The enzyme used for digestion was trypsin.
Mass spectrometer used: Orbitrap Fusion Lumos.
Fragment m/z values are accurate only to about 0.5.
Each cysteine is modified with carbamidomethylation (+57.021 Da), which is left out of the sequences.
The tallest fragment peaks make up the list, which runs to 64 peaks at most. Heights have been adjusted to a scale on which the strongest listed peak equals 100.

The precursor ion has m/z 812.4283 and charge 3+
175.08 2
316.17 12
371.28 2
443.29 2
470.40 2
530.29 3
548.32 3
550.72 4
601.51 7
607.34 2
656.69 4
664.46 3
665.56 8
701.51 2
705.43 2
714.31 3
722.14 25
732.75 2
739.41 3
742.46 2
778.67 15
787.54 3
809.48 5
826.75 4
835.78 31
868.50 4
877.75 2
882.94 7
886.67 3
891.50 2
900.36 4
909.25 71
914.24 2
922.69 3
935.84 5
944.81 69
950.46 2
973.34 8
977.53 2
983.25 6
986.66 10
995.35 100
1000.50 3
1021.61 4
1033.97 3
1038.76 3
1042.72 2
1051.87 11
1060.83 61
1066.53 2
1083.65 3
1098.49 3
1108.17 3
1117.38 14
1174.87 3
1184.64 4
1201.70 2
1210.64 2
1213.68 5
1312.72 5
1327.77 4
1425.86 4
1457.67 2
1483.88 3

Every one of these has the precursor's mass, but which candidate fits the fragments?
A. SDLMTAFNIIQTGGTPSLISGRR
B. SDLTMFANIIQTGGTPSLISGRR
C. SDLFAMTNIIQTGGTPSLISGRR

A, peptide SDLMTAFNIIQTGGTPSLISGRR. b and y ions that find a matching peak: 19 for A, 17 for B and 15 for C.

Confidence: 99%
Peak assignments: 701.51 (y6) | 443.29 (y8^2) | 986.66 (y9) | 550.72 (y11^2) | 1201.70 (y12) | 601.51 (y12^2) | 665.56 (y13^2) | 722.14 (y14^2) | 778.67 (y15^2) | 835.78 (y16^2) | 909.25 (y17^2) | 944.81 (y18^2) | 995.35 (y19^2) | 1060.83 (y20^2) | 1117.38 (y21^2) | 1174.87 (y22^2) | 316.17 (b3) | 548.32 (b5) | 371.28 (y3-NH3) | 1184.64 (y12-NH3) | 1312.72 (y13-NH3) | 530.29 (b5-H2O) | 1051.87 (y20-H2O^2 or y20-NH3^2)